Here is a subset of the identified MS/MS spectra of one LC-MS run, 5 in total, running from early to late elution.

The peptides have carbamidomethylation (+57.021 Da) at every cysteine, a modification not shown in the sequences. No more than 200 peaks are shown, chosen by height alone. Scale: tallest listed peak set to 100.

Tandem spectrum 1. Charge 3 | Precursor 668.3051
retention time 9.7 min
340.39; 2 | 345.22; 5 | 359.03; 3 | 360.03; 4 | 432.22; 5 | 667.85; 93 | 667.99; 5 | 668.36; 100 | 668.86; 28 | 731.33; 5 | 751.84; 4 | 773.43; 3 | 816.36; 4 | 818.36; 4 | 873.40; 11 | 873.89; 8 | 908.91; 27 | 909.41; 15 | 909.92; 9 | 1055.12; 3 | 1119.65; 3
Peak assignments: 432.22 y4, 731.33 y7, 751.84 y14²⁺, 816.36 y15²⁺, 818.36 y8, 873.40 y16²⁺, 873.89 y16²⁺ iso1, 908.91 y17²⁺, 909.41 y17²⁺ iso1, 909.92 y17²⁺ iso2
Peptide matches:
1. SVANEEARAEQSPSDGEAR	0.90
Mods: none; Elemental formula: C78H127N27O35; Species: Myxococcus xanthus

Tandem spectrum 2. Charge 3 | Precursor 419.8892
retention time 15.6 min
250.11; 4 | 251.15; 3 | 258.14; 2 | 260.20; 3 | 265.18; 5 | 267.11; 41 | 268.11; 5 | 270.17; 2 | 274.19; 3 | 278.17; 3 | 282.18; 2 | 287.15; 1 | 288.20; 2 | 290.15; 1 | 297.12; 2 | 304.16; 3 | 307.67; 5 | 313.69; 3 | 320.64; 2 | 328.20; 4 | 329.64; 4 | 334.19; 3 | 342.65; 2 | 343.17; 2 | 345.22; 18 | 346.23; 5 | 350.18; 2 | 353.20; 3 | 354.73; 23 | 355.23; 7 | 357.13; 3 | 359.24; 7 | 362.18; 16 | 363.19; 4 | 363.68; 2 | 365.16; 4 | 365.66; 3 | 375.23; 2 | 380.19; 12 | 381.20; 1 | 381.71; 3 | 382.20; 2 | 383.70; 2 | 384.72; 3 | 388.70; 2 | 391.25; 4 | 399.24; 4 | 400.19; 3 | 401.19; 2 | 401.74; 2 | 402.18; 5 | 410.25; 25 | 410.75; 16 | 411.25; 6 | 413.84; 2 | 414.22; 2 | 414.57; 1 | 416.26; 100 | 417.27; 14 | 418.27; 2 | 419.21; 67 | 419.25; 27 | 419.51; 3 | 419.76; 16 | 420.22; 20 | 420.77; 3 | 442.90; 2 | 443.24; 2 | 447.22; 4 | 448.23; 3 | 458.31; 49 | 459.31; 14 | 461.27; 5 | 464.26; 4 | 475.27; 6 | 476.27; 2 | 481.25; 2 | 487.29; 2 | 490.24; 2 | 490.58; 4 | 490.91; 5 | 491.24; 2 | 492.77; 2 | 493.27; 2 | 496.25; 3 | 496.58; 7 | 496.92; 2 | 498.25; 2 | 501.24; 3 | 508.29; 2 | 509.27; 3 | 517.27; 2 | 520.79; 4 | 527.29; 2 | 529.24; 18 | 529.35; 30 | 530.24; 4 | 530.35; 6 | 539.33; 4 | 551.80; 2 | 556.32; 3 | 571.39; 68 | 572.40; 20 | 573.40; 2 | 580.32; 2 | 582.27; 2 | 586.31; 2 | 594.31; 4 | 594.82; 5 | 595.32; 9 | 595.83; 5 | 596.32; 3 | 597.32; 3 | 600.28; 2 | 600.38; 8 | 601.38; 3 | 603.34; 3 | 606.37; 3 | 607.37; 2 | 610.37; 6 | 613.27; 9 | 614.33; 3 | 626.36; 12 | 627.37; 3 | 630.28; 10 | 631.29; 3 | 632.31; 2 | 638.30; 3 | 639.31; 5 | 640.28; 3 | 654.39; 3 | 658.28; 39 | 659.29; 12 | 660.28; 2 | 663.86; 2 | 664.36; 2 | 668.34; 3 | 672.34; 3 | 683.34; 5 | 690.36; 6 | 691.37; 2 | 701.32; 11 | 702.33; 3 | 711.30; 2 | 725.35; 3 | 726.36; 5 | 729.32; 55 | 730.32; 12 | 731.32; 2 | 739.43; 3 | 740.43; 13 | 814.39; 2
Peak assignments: 265.18 y5²⁺, 320.64 b6-H2O²⁺, 329.64 b6²⁺, 343.17 b3, 355.23 int ALGL, 359.24 y3, 365.16 b7²⁺, 365.66 b7²⁺ iso1, 399.24 y4-NH3, 400.19 b4, 414.22 p-NH3³⁺, 416.26 y4, 417.27 y4 iso1, 418.27 y4 iso2, 501.24 a5, 529.24 b5, 529.35 y5, 530.24 b5 iso1, 530.35 y5 iso1, 600.38 y6, 601.38 y6 iso1, 630.28 a6, 631.29 a6 iso1, 640.28 b6-H2O, 658.28 b6, 659.29 b6 iso1, 660.28 b6 iso2, 701.32 a7, 702.33 a7 iso1, 711.30 b7-H2O, 729.32 b7, 730.32 b7 iso1, 731.32 b7 iso2
Peptide matches:
1. ARDGEEALGLAR	0.99
Mods: none; Elemental formula: C51H88N18O19; Species: Myxococcus xanthus

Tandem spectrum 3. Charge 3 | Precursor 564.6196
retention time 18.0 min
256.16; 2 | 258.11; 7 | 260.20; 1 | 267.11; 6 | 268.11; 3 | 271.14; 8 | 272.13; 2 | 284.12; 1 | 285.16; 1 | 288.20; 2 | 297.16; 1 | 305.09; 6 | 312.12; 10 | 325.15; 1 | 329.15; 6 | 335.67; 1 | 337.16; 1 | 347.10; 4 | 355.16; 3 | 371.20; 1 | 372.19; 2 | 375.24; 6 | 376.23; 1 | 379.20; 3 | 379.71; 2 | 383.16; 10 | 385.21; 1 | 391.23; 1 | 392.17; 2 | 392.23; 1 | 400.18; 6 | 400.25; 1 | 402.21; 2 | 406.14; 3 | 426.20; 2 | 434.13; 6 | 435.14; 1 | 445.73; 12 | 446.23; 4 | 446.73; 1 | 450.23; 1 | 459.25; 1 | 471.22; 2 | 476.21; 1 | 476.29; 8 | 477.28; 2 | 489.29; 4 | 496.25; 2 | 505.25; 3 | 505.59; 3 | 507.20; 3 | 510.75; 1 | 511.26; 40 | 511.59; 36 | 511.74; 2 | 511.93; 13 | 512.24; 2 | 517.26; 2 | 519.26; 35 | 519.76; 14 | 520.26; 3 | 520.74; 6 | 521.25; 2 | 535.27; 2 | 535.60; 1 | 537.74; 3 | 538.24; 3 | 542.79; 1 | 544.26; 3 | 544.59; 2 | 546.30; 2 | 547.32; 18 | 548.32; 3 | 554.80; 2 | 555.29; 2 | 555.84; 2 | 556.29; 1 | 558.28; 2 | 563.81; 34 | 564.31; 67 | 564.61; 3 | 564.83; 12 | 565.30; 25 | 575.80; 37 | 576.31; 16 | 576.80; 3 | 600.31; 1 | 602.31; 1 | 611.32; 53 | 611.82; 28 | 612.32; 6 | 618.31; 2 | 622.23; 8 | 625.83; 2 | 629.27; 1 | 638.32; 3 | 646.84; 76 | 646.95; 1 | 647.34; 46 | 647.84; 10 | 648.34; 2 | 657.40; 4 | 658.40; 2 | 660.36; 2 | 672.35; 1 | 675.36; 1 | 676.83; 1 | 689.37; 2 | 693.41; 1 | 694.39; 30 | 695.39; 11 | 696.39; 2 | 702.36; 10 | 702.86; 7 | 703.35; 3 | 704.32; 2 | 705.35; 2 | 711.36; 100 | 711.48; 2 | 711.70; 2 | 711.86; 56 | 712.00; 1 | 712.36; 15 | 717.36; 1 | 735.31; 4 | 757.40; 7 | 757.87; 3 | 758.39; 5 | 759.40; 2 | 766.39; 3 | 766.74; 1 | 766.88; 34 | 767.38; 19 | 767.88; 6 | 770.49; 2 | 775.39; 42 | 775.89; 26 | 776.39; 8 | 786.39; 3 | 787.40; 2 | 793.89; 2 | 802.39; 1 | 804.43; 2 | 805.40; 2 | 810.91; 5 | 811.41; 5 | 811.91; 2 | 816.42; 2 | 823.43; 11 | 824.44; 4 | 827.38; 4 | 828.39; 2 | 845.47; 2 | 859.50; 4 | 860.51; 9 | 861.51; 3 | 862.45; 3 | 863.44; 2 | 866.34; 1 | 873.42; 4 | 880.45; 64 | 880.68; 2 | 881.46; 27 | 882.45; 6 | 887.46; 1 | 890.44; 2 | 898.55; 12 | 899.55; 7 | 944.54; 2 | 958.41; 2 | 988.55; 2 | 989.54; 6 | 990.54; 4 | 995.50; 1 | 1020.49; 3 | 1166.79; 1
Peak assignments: 256.16 int AAL, 258.11 int QE, 271.14 b3, 272.13 int EAA, 329.15 int AQE, 372.19 a4, 383.16 b4-NH3, 385.21 int EAAL, 400.18 b4, 402.21 y7²⁺, 445.73 y8²⁺, 446.23 y8²⁺ iso1, 446.73 y8²⁺ iso2, 471.22 b5, 489.29 y4, 510.75 y9-NH3²⁺, 519.26 y9²⁺, 519.76 y9²⁺ iso1, 520.26 y9²⁺ iso2, 575.80 y10²⁺, 576.31 y10²⁺ iso1, 576.80 y10²⁺ iso2, 602.31 y11-H2O²⁺, 611.32 y11²⁺, 611.82 y11²⁺ iso1, 612.32 y11²⁺ iso2, 646.84 y12²⁺, 647.34 y12²⁺ iso1, 647.84 y12²⁺ iso2, 648.34 y12²⁺ iso3, 672.35 y6-NH3, 689.37 y6, 702.36 y13-H2O²⁺, 702.86 y13-H2O²⁺ iso1, 711.36 y13²⁺, 711.86 y13²⁺ iso1, 712.36 y13²⁺ iso2, 766.39 y14-H2O²⁺, 766.88 y14-NH3²⁺, 767.38 y14-NH3²⁺ iso1, 767.88 y14-NH3²⁺ iso2, 775.39 y14²⁺, 775.89 y14²⁺ iso1, 776.39 y14²⁺ iso2, 786.39 y7-NH3, 810.91 y15²⁺, 811.41 y15²⁺ iso1, 811.91 y15²⁺ iso2, 873.42 y8-NH3, 890.44 y8, 1020.49 y9-NH3
Peptide matches:
1. AAQEAALFSNAETGRR	0.99
Mods: none; Elemental formula: C70H114N24O25; Species: Myxococcus xanthus

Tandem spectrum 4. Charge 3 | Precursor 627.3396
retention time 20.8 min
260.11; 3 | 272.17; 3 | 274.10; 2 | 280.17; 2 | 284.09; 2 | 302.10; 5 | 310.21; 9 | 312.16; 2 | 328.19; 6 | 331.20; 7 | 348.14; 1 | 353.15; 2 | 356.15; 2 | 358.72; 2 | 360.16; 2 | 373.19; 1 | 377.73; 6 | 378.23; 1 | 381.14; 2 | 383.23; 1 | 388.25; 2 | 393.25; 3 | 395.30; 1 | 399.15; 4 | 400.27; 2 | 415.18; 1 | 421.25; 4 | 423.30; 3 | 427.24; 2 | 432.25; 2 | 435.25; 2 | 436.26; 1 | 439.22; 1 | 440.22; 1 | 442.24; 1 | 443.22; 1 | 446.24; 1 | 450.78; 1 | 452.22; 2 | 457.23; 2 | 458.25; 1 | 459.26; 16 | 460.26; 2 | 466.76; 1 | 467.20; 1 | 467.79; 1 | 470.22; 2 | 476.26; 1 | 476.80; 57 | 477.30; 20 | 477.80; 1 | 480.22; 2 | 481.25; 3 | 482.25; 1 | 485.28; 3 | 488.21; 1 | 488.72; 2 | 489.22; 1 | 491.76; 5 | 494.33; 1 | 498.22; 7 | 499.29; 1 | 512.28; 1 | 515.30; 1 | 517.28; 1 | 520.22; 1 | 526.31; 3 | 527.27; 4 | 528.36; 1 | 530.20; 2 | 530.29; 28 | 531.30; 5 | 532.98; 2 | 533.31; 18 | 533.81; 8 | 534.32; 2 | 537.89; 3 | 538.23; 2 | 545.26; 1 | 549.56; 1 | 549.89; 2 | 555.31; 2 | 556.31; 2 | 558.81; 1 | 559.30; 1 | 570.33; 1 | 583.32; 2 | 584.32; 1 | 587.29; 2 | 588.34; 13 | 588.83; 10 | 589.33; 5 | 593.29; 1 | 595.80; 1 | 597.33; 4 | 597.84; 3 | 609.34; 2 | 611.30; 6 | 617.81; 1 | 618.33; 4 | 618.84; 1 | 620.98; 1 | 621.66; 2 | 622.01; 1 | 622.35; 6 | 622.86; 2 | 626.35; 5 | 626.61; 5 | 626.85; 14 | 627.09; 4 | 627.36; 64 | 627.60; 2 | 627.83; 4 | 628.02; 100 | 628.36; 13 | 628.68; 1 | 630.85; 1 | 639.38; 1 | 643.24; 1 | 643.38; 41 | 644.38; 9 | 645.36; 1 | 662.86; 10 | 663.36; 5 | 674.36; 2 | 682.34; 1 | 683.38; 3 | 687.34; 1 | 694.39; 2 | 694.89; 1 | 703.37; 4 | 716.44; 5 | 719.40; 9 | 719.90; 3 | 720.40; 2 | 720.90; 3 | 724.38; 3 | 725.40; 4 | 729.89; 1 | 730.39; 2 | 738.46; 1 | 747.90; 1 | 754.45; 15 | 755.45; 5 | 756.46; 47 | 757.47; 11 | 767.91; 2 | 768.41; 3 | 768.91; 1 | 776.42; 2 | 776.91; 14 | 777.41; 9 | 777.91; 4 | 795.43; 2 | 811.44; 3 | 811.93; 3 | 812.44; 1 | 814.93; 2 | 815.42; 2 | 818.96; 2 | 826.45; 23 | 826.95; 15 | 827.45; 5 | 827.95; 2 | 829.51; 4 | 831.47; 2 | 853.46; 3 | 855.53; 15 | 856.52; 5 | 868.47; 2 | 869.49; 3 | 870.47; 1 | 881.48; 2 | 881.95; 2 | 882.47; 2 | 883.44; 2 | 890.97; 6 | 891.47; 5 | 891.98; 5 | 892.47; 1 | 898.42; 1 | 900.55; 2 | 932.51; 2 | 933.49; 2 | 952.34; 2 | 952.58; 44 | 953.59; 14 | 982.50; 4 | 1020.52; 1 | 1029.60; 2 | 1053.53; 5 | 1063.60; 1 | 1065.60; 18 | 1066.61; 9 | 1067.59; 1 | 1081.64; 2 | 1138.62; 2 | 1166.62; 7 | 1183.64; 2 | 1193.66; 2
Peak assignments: 272.17 y2, 312.16 int PVD, 328.19 b3, 360.16 int DLM, 373.19 int LMQ, 377.73 y6²⁺, 378.23 y6²⁺ iso1, 400.27 y3, 435.25 y7²⁺, 440.22 int QPVD, 443.22 b4, 457.23 int EVDL, 470.22 int DPEK, 476.26 y8-NH3²⁺, 528.36 y4, 533.31 y9²⁺, 533.81 y9²⁺ iso1, 588.83 y10-NH3²⁺, 589.33 y10-NH3²⁺ iso1, 621.66 p-NH3³⁺, 662.86 y11²⁺, 663.36 y11²⁺ iso1, 687.34 b6, 719.40 y12²⁺, 719.90 y12²⁺ iso1, 754.45 y6, 767.91 y13-H2O²⁺, 768.41 y13-NH3²⁺, 768.91 y13-NH3²⁺ iso1, 776.91 y13²⁺, 777.41 y13²⁺ iso1, 777.91 y13²⁺ iso2, 826.45 y14²⁺, 826.95 y14²⁺ iso1, 827.45 y14²⁺ iso2, 827.95 y14²⁺ iso3, 869.49 y7, 881.95 y15-H2O²⁺, 890.97 y15²⁺, 891.47 y15²⁺ iso1, 1065.60 y9, 1066.61 y9 iso1, 1193.66 y10
Peptide matches:
1. VEVDLMQPVDPEKKPR	0.90
Mods: none; Elemental formula: C82H138N22O26S; Species: Myxococcus xanthus
Further peaks fit a co-eluting peptide: GDEPVIIAGASPK, 2+, precursor 627.34. Ions: 302.10 b3, 331.20 y3, 399.15 b4, 459.26 y5, 498.22 b5, 530.29 y6, 611.30 b6, 643.38 y7, 724.38 b7, 756.46 y8, 795.43 b8, 855.53 y9, 952.58 y10

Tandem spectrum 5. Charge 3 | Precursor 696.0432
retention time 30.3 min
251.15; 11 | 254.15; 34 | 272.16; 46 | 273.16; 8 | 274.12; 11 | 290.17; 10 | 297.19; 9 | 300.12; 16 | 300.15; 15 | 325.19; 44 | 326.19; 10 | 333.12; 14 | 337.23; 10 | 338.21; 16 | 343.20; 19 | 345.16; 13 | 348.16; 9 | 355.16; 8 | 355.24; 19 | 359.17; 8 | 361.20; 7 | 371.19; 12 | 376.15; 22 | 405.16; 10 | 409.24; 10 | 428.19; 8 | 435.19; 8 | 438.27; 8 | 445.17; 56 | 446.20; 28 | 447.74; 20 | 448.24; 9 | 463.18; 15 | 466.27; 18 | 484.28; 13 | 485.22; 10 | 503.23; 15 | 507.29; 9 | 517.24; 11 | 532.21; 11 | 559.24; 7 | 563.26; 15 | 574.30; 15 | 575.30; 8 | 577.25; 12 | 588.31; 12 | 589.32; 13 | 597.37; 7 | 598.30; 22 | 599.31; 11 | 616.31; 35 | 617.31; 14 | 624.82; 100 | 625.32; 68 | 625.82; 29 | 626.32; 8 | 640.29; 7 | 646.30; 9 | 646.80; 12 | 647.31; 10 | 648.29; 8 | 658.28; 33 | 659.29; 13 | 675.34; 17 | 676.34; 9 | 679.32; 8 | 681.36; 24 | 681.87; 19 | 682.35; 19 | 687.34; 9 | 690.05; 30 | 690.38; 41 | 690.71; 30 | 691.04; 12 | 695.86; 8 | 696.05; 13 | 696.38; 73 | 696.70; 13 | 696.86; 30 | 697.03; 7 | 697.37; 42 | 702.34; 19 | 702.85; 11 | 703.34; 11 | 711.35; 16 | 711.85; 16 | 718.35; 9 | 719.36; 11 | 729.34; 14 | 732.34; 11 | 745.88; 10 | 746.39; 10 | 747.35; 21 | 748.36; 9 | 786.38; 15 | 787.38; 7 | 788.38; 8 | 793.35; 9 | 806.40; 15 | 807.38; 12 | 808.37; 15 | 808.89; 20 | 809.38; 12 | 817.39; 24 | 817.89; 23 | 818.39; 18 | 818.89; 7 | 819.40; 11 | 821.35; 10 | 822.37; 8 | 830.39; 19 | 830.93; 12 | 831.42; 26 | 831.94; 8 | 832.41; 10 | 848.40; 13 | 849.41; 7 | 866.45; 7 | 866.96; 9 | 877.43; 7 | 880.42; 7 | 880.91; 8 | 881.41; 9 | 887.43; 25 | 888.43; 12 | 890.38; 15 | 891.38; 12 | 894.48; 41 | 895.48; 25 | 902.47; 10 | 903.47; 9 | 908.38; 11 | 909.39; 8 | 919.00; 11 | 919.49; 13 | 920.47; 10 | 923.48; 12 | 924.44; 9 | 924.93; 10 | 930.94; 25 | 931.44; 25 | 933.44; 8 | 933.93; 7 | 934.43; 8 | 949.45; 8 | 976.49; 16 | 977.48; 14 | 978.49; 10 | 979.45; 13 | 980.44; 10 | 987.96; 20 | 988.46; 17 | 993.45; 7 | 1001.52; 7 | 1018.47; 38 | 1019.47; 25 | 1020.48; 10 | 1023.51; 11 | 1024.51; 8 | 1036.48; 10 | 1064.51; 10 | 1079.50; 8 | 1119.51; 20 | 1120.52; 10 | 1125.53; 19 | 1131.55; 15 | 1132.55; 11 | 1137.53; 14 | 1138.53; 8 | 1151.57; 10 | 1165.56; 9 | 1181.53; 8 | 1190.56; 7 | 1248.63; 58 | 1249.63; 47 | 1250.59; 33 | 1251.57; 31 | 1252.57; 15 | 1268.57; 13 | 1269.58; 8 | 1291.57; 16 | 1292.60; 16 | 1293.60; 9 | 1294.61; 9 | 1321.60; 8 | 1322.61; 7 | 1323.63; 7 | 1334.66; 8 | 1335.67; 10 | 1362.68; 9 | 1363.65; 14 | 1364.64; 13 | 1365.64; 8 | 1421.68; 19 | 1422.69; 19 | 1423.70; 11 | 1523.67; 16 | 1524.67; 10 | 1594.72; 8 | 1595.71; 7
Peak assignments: 300.15 int GLE, 337.23 b3-H2O, 338.21 b3-NH3, 355.16 int PGAE, 371.19 int AGLE, 409.24 b4-NH3, 447.74 y8²⁺, 448.24 y8²⁺ iso1, 466.27 b5-NH3, 616.31 y12-NH3²⁺, 624.82 y12²⁺, 625.32 y12²⁺ iso1, 625.82 y12²⁺ iso2, 626.32 y12²⁺ iso3, 681.36 y13²⁺, 690.05 p-H2O³⁺, 690.38 p-H2O³⁺ iso1, 690.71 p-H2O³⁺ iso2, 696.05 p³⁺, 745.88 y14²⁺, 746.39 y14²⁺ iso1, 830.93 y16²⁺, 866.45 y17²⁺, 866.96 y17²⁺ iso1, 894.48 y8, 895.48 y8 iso1, 1023.51 y9, 1024.51 y9 iso1, 1151.57 y11, 1248.63 y12, 1249.63 y12 iso1
Peptide matches:
1. QLLAGLELPGAEPHAEALTR	0.90
Mods: none; Elemental formula: C92H152N26O29; Species: Myxococcus xanthus

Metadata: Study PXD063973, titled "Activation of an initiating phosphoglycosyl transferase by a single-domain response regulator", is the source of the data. Species: Myxococcus xanthus DK 1622. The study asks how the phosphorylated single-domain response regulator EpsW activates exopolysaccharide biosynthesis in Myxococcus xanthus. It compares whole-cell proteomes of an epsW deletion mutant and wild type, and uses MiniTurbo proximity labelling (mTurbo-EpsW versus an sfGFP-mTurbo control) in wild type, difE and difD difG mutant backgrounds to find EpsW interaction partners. Conditions of this sample: strain: DK1622 background; material: cells. Peptides were produced with trypsin as the protease. Acquisition: HCD on Orbitrap Exploris 480.